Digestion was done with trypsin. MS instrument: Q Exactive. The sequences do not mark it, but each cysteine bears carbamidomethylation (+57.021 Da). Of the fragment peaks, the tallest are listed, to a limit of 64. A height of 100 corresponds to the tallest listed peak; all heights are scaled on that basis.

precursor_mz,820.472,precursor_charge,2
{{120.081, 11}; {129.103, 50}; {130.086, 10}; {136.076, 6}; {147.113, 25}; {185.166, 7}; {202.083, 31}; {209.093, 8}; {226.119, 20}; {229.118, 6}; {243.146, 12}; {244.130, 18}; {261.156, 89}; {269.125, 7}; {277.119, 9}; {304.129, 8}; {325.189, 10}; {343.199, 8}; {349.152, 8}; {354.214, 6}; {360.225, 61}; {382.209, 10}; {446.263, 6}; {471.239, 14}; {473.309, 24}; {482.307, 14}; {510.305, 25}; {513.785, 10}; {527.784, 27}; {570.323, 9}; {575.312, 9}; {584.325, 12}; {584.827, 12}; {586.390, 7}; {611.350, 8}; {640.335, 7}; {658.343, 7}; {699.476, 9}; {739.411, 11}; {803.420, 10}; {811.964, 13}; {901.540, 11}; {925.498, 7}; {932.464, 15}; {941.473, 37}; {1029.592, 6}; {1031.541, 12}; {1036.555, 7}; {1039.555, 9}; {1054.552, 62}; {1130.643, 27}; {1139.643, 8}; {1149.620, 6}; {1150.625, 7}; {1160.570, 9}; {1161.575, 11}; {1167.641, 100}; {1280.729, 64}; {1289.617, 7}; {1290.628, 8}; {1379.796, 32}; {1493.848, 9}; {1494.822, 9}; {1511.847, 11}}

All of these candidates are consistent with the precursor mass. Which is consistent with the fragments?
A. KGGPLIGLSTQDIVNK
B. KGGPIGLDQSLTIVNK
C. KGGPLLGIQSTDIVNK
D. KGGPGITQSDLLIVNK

D fits best. b and y ions matched to peaks: 11 for A, 13 for B, 11 for C and 23 for D.

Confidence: firm, 99%
What each peak is:
* 1167.641 = b12
* 261.156 = y2
* 1280.729 = b13
* 1054.552 = b11
* 360.225 = y3
* 129.103 = y1-18
* 941.473 = b10
* 1379.796 = b14
* 1130.643 = y10
* 527.784 = b11^2
* 510.305 = b6
* 147.113 = y1
* 473.309 = y4
* 226.119 = b3-17
* 244.130 = y2-17
* 482.307 = a6
* 471.239 = b10^2
* 811.964 = prec-17^2
* 584.827 = b12^2 M+1
* 243.146 = b3
* 584.325 = b12^2
* 901.540 = y8
* 1511.847 = y15
* 739.411 = b8
* 325.189 = int. GPGI
* 130.086 = y1-17
* 1494.822 = y15-17
* 699.476 = y6
* 1493.848 = b15
* 575.312 = b12-18^2
* 1139.643 = a12
* 611.350 = b7
* 343.199 = y3-17
* 1036.555 = b11-18
* 1150.625 = b12-17
* 269.125 = int. GGPG
* 586.390 = y5
* 1149.620 = b12-18
* 1029.592 = y9
* 229.118 = int. DL
Looks chimeric with: SNFEEVELDEEAVK, 2+, precursor 819.38. Ions: b2 202.083, b3 349.152, y4 446.263, y7 803.420, y8 932.464, y10 1160.570, y11 1289.617